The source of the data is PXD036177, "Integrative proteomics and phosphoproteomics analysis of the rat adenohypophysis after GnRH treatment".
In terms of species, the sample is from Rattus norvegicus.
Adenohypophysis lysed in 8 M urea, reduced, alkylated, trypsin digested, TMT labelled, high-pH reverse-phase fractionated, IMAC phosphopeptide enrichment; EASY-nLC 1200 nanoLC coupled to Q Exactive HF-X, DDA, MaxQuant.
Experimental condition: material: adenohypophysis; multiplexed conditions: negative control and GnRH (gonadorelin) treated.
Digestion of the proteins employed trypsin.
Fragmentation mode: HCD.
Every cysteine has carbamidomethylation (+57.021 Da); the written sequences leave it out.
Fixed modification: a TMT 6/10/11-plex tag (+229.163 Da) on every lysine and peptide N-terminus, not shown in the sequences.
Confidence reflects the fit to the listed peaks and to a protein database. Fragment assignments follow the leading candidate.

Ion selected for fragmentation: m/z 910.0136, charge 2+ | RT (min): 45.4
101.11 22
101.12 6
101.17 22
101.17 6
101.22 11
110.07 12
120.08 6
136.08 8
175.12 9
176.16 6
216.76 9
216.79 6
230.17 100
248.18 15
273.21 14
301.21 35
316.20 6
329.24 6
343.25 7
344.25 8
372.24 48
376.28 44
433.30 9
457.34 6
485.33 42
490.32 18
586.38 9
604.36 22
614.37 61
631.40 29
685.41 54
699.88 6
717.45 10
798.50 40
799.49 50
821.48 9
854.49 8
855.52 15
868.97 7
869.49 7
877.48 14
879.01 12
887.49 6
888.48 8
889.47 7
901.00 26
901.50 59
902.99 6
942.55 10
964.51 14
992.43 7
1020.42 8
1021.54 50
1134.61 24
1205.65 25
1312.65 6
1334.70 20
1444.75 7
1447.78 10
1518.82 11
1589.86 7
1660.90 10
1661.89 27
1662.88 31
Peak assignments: {"y1": 376.28, "y2": 490.32, "y3": 604.36, "y4": 717.45, "y5": 877.48, "y6": 964.51, "y7": 1021.54, "y8": 1134.61, "y9": 1205.65, "y10": 1334.70, "y11": 1447.78, "y12": 1518.82, "b1": 301.21, "b2": 372.24, "b3": 485.33, "b4": 614.37, "b5": 685.41, "b6": 798.50, "b7": 855.52, "b8": 942.55, "a1": 273.21, "a2": 344.25, "a3": 457.34, "a4": 586.38, "precursor-H2O^2": 901.00, "precursor-NH3^2": 901.50, "tag ion": 230.17}
Suggested sequence: AALEALGSCLNNK (prob. 99%)
Modifications: only the fixed ones
Formula: C72[13C]8H137N19[15N]2O24S
Theoretical neutral mass: 1818.0075 Da
Precursor error: +2.8 ppm
Share of listed intensity explained: 65%
Backbone bonds with an ion: 12 of 12
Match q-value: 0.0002
Protein match: Serine hydroxymethyltransferase (Shmt2, A6HQW0)
Protein's organism: Rattus norvegicus